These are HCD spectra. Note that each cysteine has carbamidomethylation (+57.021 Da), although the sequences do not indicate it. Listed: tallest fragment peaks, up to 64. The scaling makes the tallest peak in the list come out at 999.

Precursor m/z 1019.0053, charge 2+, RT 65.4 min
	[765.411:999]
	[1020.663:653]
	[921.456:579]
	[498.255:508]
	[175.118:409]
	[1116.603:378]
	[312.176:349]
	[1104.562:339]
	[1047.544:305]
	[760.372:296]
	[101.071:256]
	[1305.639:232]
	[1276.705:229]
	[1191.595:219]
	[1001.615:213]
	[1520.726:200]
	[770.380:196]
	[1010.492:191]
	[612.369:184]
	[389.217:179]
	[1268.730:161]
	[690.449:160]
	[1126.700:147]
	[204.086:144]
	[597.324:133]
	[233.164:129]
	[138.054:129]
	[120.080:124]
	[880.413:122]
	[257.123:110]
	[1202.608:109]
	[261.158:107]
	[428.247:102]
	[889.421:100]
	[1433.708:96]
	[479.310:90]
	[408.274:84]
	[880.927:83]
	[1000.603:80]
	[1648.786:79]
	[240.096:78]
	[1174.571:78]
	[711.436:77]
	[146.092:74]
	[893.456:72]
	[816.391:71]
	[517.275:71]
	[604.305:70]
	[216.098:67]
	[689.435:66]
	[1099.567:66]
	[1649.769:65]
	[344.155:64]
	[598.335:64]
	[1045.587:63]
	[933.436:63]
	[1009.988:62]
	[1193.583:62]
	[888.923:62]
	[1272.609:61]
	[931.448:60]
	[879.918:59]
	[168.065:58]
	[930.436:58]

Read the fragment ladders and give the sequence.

The precursor has m/z 1019.0053 and charge 2+, which gives a neutral mass of 2035.996 Da.

y-ion series, C-terminus onward, starting at 19.018 (water plus a proton):
y1 175.118: +156.100 = R
y2 312.176: +137.058 = H
y3 498.255: +186.079 = W
y4 597.324: +99.069 = V
y6 765.411: +168.087 = a mass that would fit A + P
y ion 1047.544: +282.133 = residues left unassigned
y ion 1104.562: +57.018 = G
y ion 1191.595: +87.033 = S
y ion 1305.639: +114.044 = N
y ion 1433.708: +128.069 = Q
y ion 1520.726: +87.018 = S
y ion 1648.786: +128.060 = Q
Beyond the last y ion, up to the whole peptide (MH+): 388.22 = residues left unassigned

b fragments, read from the N-terminus, starting with one proton (1.007):
b2 261.158: +260.151 = a mass that would fit F + L/I
b3 389.217: +128.059 = Q
b4 517.275: +128.058 = Q
b5 604.305: +87.030 = S
b ion 933.436: +329.131 = residues left unassigned

The steps fix <260.151>QQSQNSG<282.133><168.087>VWHR, where a mass stands for residues that they leave open.

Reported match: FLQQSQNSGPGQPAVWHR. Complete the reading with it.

The gap of 260.151 is FL, calculated 260.152.
The gap of 282.133 is PGQ, calculated 282.133.
The gap of 168.087 is PA, calculated 168.090.
Peptide mass: 2035.998 Da (calculated).

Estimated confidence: confident, 99%
Peak labels: y6 (765.411) | y3 (498.255) | y1 (175.118) | y2 (312.176) | y10 (1104.562) | y9 (1047.544) | imm Q (101.071) | y12 (1305.639) | y11 (1191.595) | y14 (1520.726) | parent-17^2+ (1010.492) | b3 (389.217) | y4 (597.324) | a2 (233.164) | imm F (120.080) | y16-17^2+ (880.413) | internal QQ (257.123) | b2 (261.158) | y16^2+ M+1 (889.421) | y13 (1433.708) | y15 (1648.786) | y11-17 (1174.571) | b4 (517.275) | b5 (604.305) | internal QS (216.098) | internal QQS (344.155) | b8 (933.436) | parent-18^2+ (1009.988) | y16^2+ (888.923) | y16-18^2+ (879.918)